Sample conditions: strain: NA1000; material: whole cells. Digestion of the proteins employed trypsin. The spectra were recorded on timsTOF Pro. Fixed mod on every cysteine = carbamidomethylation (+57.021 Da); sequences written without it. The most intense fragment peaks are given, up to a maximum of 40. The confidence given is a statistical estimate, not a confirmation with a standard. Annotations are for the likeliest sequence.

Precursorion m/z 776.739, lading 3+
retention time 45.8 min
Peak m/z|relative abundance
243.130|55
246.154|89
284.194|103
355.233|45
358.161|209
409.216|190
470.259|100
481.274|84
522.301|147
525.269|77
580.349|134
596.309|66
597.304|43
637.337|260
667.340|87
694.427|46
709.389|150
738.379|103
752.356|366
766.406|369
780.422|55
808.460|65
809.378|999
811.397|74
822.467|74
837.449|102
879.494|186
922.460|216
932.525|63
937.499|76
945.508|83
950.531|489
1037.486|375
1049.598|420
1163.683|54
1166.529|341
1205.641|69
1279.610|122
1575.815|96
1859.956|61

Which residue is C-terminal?
It is arginine (R).

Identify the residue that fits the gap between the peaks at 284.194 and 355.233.
Difference 71.039, in line with alanine (A) (residue mass 71.037).

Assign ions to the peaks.
246.154 is y2 +AR, 409.216 is y3 +Y, 522.301 is y4 +L, 637.337 is y5 +D, 752.356 is y6 +D, 809.378 is y7 +G, 922.460 is y8 +L, 1037.486 is y9 +D, 1166.529 is y10 +E, 1279.610 is y11 +L, 284.194 is b3 +VLA, 355.233 is b4 +A, 470.259 is b5 +D, 709.389 is b8 +PAA, 766.406 is b9 +G, 879.494 is b10 +L, 950.531 is b11 +A, 1049.598 is b12 +V, 932.525 is b11-H2O, 358.161 is internal LED, 481.274 is internal PAAGLA

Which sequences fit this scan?
VLAADPAAGLAVLEDLGDDLYAR (near certain)

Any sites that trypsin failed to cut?
No missed cleavages.

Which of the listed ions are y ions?
y2, y3, y4, y5, y6, y7, y8, y9, y10 and y11.